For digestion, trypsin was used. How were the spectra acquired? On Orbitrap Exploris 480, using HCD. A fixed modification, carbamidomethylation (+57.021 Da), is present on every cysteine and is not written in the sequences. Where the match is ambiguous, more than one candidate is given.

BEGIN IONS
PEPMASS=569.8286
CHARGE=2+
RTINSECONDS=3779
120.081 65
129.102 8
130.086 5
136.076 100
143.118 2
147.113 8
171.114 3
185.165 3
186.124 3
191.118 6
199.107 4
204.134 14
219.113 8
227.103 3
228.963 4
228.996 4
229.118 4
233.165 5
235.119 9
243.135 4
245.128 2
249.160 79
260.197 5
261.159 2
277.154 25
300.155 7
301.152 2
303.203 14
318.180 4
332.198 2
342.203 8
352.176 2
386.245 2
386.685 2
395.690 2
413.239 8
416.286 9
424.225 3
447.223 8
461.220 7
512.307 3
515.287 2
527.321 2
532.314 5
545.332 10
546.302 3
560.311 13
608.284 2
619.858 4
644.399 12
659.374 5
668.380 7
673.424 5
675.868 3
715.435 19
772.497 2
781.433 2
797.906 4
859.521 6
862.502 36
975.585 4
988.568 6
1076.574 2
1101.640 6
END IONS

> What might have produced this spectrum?
YLFAVELVGK
Confidence: high
Also possible: none found

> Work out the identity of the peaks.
{"147.113": "y1", "204.134": "y2", "303.203": "y3", "416.286": "y4", "545.332": "y5", "644.399": "y6", "715.435": "y7", "862.502": "y8", "975.585": "y9", "277.154": "b2", "424.225": "b3", "129.102": "y1-H2O", "130.086": "y1-NH3", "186.124": "y2-H2O", "527.321": "y5-H2O", "249.160": "a2", "143.118": "int AV-CO", "171.114": "int AV", "191.118": "int FA-CO", "219.113": "int FA", "229.118": "int VE", "233.165": "int LF-CO", "243.135": "int EL", "261.159": "int LF", "300.155": "int AVE", "318.180": "int FAV", "332.198": "int LFA", "342.203": "int VEL", "413.239": "int AVEL", "447.223": "int FAVE", "120.081": "immonium F", "136.076": "immonium Y"}
Likely co-fragmented peptide: FPEPHIESVLSNVIK, 3+, precursor 570.31. Ions: b2 245.128, y2 260.197, b5 608.284, y6 673.424, y7 772.497, y8 859.521, y9 988.568